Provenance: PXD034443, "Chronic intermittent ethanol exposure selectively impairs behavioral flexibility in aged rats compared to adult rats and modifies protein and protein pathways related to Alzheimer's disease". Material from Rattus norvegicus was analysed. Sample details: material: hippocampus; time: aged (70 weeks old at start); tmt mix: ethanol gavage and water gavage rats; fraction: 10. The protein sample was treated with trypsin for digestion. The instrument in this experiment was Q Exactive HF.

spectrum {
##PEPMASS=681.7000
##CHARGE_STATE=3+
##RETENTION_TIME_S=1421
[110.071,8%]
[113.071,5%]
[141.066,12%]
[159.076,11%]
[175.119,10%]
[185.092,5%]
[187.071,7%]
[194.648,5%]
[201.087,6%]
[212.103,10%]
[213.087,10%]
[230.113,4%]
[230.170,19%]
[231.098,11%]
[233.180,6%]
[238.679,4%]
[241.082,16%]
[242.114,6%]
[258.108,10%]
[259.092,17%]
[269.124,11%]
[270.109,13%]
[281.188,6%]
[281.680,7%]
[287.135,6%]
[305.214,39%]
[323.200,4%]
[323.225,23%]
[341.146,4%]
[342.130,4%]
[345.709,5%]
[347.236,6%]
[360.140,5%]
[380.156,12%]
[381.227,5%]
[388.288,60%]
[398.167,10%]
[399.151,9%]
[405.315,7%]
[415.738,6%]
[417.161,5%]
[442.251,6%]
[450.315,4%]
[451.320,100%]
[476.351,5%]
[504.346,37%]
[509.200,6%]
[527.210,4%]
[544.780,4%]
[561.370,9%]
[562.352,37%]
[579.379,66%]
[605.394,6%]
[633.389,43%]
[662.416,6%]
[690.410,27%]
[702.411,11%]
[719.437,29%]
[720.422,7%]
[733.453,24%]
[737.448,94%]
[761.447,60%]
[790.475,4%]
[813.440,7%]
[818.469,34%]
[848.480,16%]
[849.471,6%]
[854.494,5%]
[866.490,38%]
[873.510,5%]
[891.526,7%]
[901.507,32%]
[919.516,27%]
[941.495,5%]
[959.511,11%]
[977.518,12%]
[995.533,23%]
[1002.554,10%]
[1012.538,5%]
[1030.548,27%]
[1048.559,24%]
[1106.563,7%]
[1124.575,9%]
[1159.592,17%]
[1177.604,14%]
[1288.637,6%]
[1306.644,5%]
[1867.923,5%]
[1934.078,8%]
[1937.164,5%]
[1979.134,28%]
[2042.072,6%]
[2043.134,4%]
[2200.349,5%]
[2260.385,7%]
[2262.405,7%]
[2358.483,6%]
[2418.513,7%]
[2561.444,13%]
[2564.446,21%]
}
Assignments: 451.320 (y1); 579.379 (y2); 737.448 (y4); 866.490 (y5); 995.533 (y6); 1124.575 (y7); 504.346 (b2); 633.389 (b3); 690.410 (b4); 345.709 (b4^2); 761.447 (b5); 381.227 (b5^2); 818.469 (b6); 919.516 (b7); 1048.559 (b8); 1177.604 (b9); 1306.644 (b10); 561.370 (y2-H2O); 562.352 (y2-NH3); 281.680 (y2-NH3^2); 662.416 (y3-H2O); 719.437 (y4-H2O); 720.422 (y4-NH3); 848.480 (y5-H2O); 849.471 (y5-NH3); 977.518 (y6-H2O); 1106.563 (y7-H2O); 901.507 (b7-H2O); 1030.548 (b8-H2O); 1159.592 (b9-H2O); 1288.637 (b10-H2O); 405.315 (a1); 476.351 (a2); 605.394 (a3); 733.453 (a5); 790.475 (a6); 891.526 (a7); 141.066 (int(GT-H2O)); 159.076 (int(GT)); 187.071 (int(EG)); 201.087 (int(AE)); 212.103 (int(TQ-H2O)); 213.087 (int(TE-H2O)); 230.113 (int(TQ)); 231.098 (int(TE)); 241.082 (int(EE-H2O)); 258.108 (int(AEG)); 259.092 (int(EE)); 269.124 (int(GTQ-H2O)); 287.135 (int(GTQ)); 342.130 (int(TEE-H2O)); 360.140 (int(TEE)); 417.161 (int(GTEE)); 305.214 (intact tag)
Rank 1: K(+304.21)AEGAGTEEEGTQK(+304.21)
Probability: 0.98
Formula: C73[13C]14H145N19[15N]4O32 | Theoretical neutral mass: 2042.0777 Da | Error: +0.2 ppm | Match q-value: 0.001 | From protein: Brain acid soluble protein 1 (Basp1, Q05175) | Position in protein: 25-38